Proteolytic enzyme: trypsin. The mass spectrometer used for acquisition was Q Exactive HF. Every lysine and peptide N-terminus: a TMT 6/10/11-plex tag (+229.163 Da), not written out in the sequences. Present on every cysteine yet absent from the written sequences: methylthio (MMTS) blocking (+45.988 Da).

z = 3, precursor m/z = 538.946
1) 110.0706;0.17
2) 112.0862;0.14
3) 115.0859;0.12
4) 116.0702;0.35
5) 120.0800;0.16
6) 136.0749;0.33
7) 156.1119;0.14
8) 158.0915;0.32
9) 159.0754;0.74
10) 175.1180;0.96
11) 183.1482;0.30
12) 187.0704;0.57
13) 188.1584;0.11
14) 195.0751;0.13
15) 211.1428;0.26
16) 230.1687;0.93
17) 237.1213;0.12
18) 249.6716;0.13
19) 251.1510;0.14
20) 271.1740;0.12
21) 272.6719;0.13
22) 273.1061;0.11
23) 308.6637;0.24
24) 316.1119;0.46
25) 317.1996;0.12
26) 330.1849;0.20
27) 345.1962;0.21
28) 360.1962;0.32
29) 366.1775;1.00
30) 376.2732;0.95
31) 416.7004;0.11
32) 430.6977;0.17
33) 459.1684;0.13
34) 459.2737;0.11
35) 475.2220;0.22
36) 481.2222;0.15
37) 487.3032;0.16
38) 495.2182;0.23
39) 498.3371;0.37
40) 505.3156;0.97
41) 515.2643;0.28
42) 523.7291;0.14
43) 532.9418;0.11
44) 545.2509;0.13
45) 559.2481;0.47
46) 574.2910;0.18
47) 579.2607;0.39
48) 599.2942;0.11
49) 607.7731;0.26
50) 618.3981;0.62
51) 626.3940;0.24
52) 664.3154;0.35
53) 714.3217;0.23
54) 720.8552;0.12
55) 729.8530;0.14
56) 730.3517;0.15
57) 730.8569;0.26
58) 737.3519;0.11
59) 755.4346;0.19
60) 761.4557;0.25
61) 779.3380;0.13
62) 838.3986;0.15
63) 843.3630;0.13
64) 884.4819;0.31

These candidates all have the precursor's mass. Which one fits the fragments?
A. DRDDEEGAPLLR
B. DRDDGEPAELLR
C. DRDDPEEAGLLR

A, DRDDEEGAPLLR. Matching b and y ions: 17 for A, 9 for B and 10 for C.

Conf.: 0.99
Explained peaks:
175.1180  y1
498.3371  y4
249.6716  y4^2
626.3940  y6
755.4346  y7
884.4819  y8
345.1962  b1
251.1510  b2^2
308.6637  b3^2
366.1775  b4^2
430.6977  b5^2
495.2182  b6^2
523.7291  b7^2
559.2481  b8^2
607.7731  b9^2
664.3154  b10^2
720.8552  b11^2
158.0915  y1-NH3
271.1740  y2-NH3
599.2942  b3-NH3
714.3217  b4-NH3
843.3630  b5-NH3
317.1996  a1
532.9418  parent-H2O^3
316.1119  int EEG
112.0862  Imm-R-NH3
230.1687  cleaved tag